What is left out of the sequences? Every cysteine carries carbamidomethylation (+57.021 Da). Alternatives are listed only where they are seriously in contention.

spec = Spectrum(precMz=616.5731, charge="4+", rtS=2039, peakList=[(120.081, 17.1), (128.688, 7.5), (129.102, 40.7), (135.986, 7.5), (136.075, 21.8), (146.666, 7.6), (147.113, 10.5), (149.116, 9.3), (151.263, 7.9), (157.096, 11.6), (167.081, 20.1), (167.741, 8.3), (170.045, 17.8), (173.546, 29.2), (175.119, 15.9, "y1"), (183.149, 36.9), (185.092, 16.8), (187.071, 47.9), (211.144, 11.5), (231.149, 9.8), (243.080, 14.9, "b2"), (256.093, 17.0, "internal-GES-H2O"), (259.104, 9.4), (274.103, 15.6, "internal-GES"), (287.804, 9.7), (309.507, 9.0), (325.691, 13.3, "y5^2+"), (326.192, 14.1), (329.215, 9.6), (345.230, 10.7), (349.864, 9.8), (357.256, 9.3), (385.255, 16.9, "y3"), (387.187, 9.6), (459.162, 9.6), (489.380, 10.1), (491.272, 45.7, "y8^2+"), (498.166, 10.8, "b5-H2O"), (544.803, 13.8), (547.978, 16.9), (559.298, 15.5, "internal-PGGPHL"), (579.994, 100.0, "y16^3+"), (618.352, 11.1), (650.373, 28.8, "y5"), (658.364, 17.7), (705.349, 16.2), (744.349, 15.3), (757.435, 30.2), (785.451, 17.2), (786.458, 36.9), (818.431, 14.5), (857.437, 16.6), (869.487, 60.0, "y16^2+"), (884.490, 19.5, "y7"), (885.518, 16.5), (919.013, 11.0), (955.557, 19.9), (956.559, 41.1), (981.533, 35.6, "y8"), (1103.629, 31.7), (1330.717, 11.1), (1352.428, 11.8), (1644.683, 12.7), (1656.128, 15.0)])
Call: [Gln->pyro-Glu]-QMGESPLPGGPHLVVPPHHQPLR (prob. 0.90)
Chemical formula: C111H171N33O29S | Calculated mass: 2462.2641 Da | Bond coverage: 7 of 22 | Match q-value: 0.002

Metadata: Enzymatic digestion was performed using trypsin. Acquisition was done on Orbitrap Fusion.